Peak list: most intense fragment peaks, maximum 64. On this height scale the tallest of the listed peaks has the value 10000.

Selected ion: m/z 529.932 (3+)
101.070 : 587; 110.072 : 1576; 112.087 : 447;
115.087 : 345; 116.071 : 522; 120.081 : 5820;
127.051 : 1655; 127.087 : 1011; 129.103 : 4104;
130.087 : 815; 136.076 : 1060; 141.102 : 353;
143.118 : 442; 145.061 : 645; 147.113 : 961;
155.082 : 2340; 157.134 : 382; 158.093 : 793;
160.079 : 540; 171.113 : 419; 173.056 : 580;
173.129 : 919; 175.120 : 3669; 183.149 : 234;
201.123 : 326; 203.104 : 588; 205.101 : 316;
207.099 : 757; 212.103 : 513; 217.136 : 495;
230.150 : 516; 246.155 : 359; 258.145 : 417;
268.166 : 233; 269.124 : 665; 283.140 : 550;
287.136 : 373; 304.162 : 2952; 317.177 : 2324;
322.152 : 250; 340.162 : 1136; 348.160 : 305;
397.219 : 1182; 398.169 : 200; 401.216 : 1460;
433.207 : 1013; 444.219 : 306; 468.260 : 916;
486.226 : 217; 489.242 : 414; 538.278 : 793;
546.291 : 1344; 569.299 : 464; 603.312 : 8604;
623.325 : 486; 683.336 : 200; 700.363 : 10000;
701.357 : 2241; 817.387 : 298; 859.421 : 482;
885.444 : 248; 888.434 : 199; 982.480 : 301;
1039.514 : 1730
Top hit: GDFTKGPGGAPGIEER (confidence 99%)
Chemical formula: C68H106N20O24
Bonds covered: 10 of 15
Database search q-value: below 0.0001
Protein: Dihydropyrimidinase (HMPREF9195_02030, A0AA87TE55)
Neutral mass: 1586.774 Da
Residues whose order the peaks leave open: G1-D2, F3-K5, G6-P7
Ion assignments:
- immonium R-17, 112.09
- immonium F, 120.08
- internal GP-28, 127.09
- internal GI-28, 143.12
- a2, 145.06
- internal GP, 155.08
- y1-17, 158.09
- internal GI, 171.11
- b2, 173.06
- y1, 175.12
- internal GPG, 212.10
- internal TK, 230.15
- internal PGI, 268.17
- internal GPGG, 269.12
- internal PGGA, 283.14
- y2-17, 287.14
- y2, 304.16
- y3, 433.21
- y4, 546.29
- b13-18^2, 569.30
- y5, 603.31
- y6-17, 683.34
- y6, 700.36
- b9, 817.39
- y9, 885.44
- b10, 888.43
- y11, 1039.51

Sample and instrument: Sample conditions: material: cell pellet. Digested with trypsin. What were the spectra measured on? Q Exactive.